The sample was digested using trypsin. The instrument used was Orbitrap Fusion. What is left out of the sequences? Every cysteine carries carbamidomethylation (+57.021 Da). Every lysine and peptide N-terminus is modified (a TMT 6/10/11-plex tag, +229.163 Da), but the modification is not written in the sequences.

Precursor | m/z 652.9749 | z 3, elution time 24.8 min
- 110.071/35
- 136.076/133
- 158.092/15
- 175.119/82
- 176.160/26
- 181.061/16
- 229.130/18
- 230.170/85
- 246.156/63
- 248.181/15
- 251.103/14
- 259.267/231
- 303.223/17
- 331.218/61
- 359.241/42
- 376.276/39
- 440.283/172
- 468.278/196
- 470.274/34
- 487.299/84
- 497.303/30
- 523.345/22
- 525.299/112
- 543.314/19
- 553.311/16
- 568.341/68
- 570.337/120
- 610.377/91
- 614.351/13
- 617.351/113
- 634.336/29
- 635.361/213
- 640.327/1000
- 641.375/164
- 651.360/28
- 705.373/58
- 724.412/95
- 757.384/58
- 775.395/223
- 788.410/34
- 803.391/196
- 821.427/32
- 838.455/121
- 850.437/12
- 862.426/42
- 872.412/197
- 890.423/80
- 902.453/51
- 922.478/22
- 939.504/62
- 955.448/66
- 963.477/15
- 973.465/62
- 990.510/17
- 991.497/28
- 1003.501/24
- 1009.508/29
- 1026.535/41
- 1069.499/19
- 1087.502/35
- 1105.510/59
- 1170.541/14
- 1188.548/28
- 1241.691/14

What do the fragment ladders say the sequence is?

Precursor m/z 652.9749 at 3+ works out to 1955.903 Da neutral mass.

The y ladder begins at 19.018 (water plus a proton) and is read from the C-terminus:
y1 175.119: +156.101 = R
y2 246.156: +71.037 = A
y3 359.241: +113.085 = L/I
y4 487.299: +128.058 = Q
y5 634.336: +147.037 = M(+15.99)
y6 705.373: +71.037 = A
Difference between MH+ and the last y ion: 1251.54 = residues left unassigned

We read the b series from the N-terminus, starting from a proton (1.007):
b1 331.218: +330.211 = T with the terminal +229.16
b2 468.278: +137.060 = H
b3 525.299: +57.021 = G
b4 640.327: +115.028 = D
b5 803.391: +163.064 = Y
b6 890.423: +87.032 = S
b8 1105.510: +215.087 = perhaps N + T, or Q + S (order unknown)

The complement of y 705.373 lies 147.03 from b 1105.510: M(+15.99)

These singly charged ions give only part of the sequence: THGDYS<215.087>M(+15.99)AM(+15.99)QLAR. Each L may be isoleucine.

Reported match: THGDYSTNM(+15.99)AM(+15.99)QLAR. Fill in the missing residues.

The gap of 215.087 is TN, calculated 215.091.
Whole peptide: calculated 1955.903 Da, measured 1955.903.

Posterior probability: 99%
Assignments:
110.071,Imm-H
136.076,Imm-Y
158.092,y1-NH3
175.119,y1
229.130,y2-NH3
230.170,whole tag
246.156,y2
251.103,YS internal
303.223,a1
331.218,b1
359.241,y3
440.283,a2
468.278,b2
470.274,y4-NH3
487.299,y4
497.303,a3
525.299,b3
570.337,y5-CH4SO
634.336,y5
640.327,b4
641.375,y6-CH4SO
705.373,y6
775.395,a5
788.410,y7-CH4SO
803.391,b5
862.426,a6
872.412,b6-H2O
890.423,b6
902.453,y8-CH4SO
973.465,b7-H2O
1003.501,y9-CH4SO
1087.502,b8-H2O
1105.510,b8
1188.548,b9-CH4SO